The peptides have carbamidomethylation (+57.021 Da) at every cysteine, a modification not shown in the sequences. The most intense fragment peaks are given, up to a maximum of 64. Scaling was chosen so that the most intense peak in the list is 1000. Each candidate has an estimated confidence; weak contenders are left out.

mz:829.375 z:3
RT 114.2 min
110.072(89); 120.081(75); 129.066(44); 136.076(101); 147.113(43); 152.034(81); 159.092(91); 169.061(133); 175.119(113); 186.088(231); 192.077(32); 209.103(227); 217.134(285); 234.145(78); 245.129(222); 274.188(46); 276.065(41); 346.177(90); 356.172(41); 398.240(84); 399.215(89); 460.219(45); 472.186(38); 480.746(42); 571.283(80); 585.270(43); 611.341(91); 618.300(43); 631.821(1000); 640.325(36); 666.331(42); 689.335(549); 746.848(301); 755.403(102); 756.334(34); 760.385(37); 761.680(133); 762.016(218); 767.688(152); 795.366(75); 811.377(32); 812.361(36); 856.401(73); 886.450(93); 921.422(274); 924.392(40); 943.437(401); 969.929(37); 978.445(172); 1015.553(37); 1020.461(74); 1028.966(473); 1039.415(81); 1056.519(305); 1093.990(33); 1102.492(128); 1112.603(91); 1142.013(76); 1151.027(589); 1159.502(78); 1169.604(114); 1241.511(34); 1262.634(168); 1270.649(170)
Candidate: GQPFTNWYDN[Deamidated]GSNQVAFGRGNR
Certainty: 90%
Not ruled out: nothing close
Intensity explained: 61% | Bond coverage: 9 of 21 | Order not fixed by the main ion series: G1-Q2, W7-Y8, G11-N21
Fragment matches: {"631.821": "y12++", "1151.027": "y20++", "689.335": "y13++", "1028.966": "y18++", "746.848": "y14++", "217.134": "internal PF-CO", "921.422": "y16++", "186.088": "b2", "245.129": "internal PF", "978.445": "y17++", "1262.634": "y12", "767.688": "y20+++", "169.061": "b2-NH3", "1102.492": "y19++", "175.119": "y1", "136.076": "Y immonium", "159.092": "W immonium", "346.177": "internal PFT", "1142.013": "y20-H2O++", "120.081": "F immonium", "1020.461": "y18-NH3++", "460.219": "internal PFTN", "760.385": "y7-NH3", "969.929": "y17-NH3++", "1093.990": "y19-NH3++"}

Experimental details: Species of origin: Homo sapiens. Experimental condition: material: stimulated saliva; extract: LysC and trypsin digest; method: nano-LC C18 reversed phase, Q Exactive HF, top12 DDA HCD. Fragment ions were generated by HCD.